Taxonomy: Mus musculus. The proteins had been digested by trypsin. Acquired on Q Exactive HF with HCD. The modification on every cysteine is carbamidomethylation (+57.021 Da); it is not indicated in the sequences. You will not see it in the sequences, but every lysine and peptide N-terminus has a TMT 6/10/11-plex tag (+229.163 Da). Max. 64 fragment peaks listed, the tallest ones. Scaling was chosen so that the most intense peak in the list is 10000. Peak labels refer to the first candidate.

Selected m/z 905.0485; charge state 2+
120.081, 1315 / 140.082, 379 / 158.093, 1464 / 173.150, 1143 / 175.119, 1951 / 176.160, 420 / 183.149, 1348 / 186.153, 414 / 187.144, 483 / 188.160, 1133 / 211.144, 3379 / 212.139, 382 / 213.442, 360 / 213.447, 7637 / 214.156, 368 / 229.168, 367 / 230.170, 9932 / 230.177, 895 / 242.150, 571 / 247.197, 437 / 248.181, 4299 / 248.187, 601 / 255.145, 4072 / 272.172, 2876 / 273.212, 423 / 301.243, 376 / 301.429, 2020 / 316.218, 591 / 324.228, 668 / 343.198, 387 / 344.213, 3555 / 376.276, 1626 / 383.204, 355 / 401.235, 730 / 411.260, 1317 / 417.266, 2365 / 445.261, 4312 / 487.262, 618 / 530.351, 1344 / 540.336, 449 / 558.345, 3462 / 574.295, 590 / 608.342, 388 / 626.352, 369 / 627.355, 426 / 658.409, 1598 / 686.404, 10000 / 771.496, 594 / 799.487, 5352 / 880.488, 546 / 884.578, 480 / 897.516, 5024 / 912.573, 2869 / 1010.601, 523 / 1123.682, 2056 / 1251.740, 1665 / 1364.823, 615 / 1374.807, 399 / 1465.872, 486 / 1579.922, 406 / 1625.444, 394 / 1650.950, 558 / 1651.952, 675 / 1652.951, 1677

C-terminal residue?
Residue: arginine (R).

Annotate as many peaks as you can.
b4 at 686.404 | whole tag at 230.170 | b5 at 799.487 | y8 at 897.516 | b2 at 445.261 | y2-NH3 at 255.145 | b1 at 344.213 | b3 at 558.345 | internal IP at 211.144 | y2 at 272.172 | b6 at 912.573 | a2 at 417.266 | y10 at 1123.682 | y1 at 175.119 | y11 at 1251.740 | a4 at 658.409 | y1-NH3 at 158.093 | internal IP-CO at 183.149 | a3 at 530.351 | internal PLLS at 411.260 | internal LIP at 324.228 | y4 at 487.262 | y12 at 1364.823 | a5 at 771.496 | a1 at 316.218 | y5 at 574.295 | internal LQ at 242.150 | y8-NH3 at 880.488 | y9 at 1010.601 | y13 at 1465.872 | a6 at 884.578 | b3-H2O at 540.336 | internal TLQ at 343.198 | internal PLLSSQ at 626.352 | internal LQ-CO at 214.156 | y3-NH3 at 383.204

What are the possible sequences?
NTLQLIPLLSSQPR (near certain)

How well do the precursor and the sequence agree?
The computed m/z is 905.0434; the error is therefore +5.6 ppm.